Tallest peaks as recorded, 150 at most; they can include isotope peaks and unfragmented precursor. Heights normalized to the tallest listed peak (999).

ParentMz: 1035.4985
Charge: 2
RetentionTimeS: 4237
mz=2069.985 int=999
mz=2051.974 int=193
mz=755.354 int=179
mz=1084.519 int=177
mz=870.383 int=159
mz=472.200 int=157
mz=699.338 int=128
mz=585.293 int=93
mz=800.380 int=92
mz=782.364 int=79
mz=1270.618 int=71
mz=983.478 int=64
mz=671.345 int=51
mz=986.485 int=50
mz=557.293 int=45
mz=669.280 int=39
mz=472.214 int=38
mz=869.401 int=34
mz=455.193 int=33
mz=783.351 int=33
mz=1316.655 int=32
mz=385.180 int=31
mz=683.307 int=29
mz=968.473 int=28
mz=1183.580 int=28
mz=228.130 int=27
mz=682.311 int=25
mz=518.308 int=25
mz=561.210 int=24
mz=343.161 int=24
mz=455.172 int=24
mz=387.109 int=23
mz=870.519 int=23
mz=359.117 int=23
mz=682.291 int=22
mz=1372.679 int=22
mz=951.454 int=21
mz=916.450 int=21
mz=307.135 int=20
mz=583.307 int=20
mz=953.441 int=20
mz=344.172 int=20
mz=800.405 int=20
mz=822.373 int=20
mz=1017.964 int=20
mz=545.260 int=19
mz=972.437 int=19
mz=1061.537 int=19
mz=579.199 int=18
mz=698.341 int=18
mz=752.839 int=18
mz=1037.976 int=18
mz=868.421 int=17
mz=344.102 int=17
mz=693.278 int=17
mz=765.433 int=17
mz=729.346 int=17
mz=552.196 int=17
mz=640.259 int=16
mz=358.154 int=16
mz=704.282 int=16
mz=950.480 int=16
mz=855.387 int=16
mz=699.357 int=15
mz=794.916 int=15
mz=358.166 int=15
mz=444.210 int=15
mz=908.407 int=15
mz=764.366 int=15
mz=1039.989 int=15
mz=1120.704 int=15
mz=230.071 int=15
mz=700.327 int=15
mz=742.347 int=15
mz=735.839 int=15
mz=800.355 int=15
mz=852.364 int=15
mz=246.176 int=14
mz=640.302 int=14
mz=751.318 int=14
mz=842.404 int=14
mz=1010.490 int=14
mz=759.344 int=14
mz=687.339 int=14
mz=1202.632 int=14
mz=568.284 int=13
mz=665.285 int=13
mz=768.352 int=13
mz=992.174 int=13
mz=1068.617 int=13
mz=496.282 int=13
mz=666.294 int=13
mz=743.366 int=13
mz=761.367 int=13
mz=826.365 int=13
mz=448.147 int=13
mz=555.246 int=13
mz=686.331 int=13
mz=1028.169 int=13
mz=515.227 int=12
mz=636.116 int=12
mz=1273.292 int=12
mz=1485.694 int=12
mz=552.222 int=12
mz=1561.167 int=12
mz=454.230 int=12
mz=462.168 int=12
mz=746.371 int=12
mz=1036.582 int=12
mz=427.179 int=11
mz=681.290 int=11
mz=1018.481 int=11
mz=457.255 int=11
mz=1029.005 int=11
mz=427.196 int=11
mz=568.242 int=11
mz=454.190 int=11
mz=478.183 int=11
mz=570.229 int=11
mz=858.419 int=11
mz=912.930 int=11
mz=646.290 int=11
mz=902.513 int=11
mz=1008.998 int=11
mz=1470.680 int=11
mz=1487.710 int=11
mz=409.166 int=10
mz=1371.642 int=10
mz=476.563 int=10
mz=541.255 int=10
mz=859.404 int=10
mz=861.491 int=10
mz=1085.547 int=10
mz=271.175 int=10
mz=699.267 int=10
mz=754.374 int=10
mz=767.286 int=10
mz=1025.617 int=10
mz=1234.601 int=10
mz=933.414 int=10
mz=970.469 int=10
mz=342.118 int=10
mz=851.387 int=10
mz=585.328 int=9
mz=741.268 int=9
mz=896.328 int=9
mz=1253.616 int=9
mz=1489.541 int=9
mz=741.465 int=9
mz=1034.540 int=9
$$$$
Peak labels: y4 496.282 | y5 583.307 | y6 698.341 | y7 755.354 | y8 870.383 | y9 983.478 | y10 1084.519 | y11 1183.580 | y12 1270.618 | y13 1371.642 | y13 2+ 686.331 | y14 1485.694 | y14 2+ 743.366 | b2 228.130 | b3 343.161 | b4 472.200 | b5 585.293 | b6 699.338 | b7 800.380 | b9 986.485 | b13 1372.679 | b14 1487.710 | y8-H2O 852.364 | y12-NH3 1253.616 | y17-H2O 2+ 912.930 | b4-H2O 454.190 | b4-NH3 455.172 | b6-NH3 682.311 | b7-H2O 782.364 | b7-NH3 783.351 | b8-H2O 869.401 | b9-H2O 968.473 | b14-NH3 1470.680 | a4 444.210 | a5 557.293 | precursor 2069.985 | internal NDE 359.117
Top candidate: LNDELNTSVTLDGDSSYVK
P(correct): 0.99
Calculated mass: 2068.9801 Da
Error: +1.2 ppm
Taxon: Schizosaccharomyces pombe
Observed mass: 2068.982 Da
Residues whose order the peaks leave open: L1-N2, S16-K19

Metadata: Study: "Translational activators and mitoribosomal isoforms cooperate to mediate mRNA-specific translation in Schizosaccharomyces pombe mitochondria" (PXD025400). Sample: Schizosaccharomyces pombe 927. Experimental condition: material: mitochondria; extract: anti-cMyc immunoprecipitate. Protease used: trypsin. Spectrometer: timsTOF Pro.